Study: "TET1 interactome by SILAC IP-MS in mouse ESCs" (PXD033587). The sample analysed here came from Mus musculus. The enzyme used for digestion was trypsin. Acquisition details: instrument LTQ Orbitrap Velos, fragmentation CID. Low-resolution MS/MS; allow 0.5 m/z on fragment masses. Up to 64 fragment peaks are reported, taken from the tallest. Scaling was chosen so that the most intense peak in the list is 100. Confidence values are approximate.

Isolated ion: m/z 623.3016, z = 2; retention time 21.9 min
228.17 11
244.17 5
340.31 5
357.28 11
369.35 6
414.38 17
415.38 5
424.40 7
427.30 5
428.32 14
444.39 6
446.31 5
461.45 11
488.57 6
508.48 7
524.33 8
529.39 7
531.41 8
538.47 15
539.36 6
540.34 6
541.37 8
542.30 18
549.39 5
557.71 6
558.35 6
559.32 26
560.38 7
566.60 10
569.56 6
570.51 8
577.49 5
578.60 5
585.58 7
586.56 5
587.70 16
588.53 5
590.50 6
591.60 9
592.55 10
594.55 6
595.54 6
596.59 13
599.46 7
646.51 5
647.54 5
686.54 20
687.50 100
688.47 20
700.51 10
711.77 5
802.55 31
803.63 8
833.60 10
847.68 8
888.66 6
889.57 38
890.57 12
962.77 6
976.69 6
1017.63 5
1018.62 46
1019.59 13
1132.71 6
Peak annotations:
* 461.45 = y3
* 590.50 = y4
* 687.50 = y5
* 802.55 = y6
* 889.57 = y7
* 1018.62 = y8
* 1132.71 = y9
* 228.17 = b2
* 357.28 = b3
* 559.32 = b5
* 340.31 = b3-NH3
* 427.30 = b4-NH3
* 541.37 = b5-H2O
* 542.30 = b5-NH3
* 531.41 = a5
* 560.38 = b5 isotope
* 688.47 = y5 isotope
* 803.63 = y6 isotope
* 890.57 = y7 isotope
* 1019.59 = y8 isotope
Matches:
- INESDPEYLR(+10) (0.99)
Molecular formula: C47[13C]6H82N10[15N]4O20 | Calculated mass: 1244.5913 Da | Precursor error: -2.1 ppm | Explained intensity: 53% | From protein: Gamma-adducin (Add3, Q9QYB5) | Residues: 28-37 | Taxon: Mus musculus